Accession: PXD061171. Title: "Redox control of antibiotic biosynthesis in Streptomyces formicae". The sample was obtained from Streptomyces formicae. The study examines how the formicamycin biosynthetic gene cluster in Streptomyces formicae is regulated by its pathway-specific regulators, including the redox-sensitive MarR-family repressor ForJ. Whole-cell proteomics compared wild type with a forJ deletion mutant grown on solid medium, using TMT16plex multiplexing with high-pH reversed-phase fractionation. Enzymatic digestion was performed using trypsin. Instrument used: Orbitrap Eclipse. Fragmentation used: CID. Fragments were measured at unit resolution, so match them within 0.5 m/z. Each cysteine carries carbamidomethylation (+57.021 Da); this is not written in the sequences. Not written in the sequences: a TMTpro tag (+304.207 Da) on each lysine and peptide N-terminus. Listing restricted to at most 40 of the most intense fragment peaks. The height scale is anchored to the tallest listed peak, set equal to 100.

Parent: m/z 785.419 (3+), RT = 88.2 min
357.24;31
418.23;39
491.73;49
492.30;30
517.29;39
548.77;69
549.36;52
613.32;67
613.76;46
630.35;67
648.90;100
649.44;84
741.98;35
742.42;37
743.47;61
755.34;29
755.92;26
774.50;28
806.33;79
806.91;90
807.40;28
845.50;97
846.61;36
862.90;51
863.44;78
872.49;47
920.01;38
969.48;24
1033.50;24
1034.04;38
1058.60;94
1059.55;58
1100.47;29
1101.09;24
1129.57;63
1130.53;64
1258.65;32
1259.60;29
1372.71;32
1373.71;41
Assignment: LIENAHNEAWEILVENR (0.99)
Mods: only the fixed ones
Formula: C98[13C]7H165N27[15N]2O32
Protein match: ATP-dependent zinc metalloprotease FtsH (ftsH, A0A291QCN8)
Location: 558-574
Organism: Streptomyces formicae
Observed mass: 2353.235 Da
Residues the ladder does not order: L1-N4, N16-R17
Explained peaks: 648.90 (b9²⁺), 845.50 (b5), 1058.60 (y8), 806.33 (b11²⁺), 863.44 (b12²⁺), 548.77 (b7²⁺), 613.32 (b8²⁺), 630.35 (y5), 1129.57 (y9), 743.47 (y6), 1059.55 (y8 iso1), 491.73 (b6²⁺), 872.49 (y7), 517.29 (y4), 418.23 (y3), 1034.04 (b15²⁺), 846.61 (b5 iso1), 741.98 (b10²⁺), 1372.71 (y11), 1258.65 (y10), 1259.60 (y10 iso1), 755.34 (y12²⁺), 774.50 (b4), 969.48 (y16²⁺ or b14²⁺)